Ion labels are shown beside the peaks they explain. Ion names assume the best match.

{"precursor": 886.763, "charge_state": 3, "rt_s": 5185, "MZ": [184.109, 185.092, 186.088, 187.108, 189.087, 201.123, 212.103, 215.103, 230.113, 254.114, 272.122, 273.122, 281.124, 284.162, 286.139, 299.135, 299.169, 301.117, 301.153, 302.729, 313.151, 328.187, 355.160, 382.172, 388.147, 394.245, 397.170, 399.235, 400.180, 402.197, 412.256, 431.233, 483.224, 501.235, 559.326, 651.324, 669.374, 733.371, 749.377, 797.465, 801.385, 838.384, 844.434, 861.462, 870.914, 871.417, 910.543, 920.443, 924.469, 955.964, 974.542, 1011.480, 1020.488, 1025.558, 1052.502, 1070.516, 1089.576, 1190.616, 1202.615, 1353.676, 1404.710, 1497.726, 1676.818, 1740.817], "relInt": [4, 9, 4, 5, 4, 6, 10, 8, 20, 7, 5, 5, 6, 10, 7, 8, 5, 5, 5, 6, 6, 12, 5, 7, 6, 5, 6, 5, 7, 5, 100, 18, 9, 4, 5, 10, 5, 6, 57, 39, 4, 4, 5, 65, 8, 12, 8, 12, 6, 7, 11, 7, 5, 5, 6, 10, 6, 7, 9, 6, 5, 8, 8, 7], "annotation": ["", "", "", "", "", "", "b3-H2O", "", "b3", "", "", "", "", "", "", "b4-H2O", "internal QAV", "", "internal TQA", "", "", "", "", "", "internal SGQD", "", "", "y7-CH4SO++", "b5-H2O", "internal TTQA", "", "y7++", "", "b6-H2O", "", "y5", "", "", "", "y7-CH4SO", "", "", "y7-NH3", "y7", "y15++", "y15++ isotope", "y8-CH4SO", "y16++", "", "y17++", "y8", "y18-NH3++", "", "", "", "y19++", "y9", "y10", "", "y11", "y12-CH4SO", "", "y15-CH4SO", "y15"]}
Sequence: GATSTTTQAVSGQDYTDIPLSNM(ox)RK, very likely, 90%
Formula: C109H180N32O43S; Calculated monoisotopic mass: 2657.2603 Da; Bond coverage: 11 of 24; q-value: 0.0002; Species: Caenorhabditis elegans

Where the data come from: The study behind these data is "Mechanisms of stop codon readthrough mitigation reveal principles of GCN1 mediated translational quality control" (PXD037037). Organisms in this study: Caenorhabditis elegans and Homo sapiens. For digestion, trypsin was used. Peptides were fragmented with HCD and the spectra were recorded on Q Exactive HF.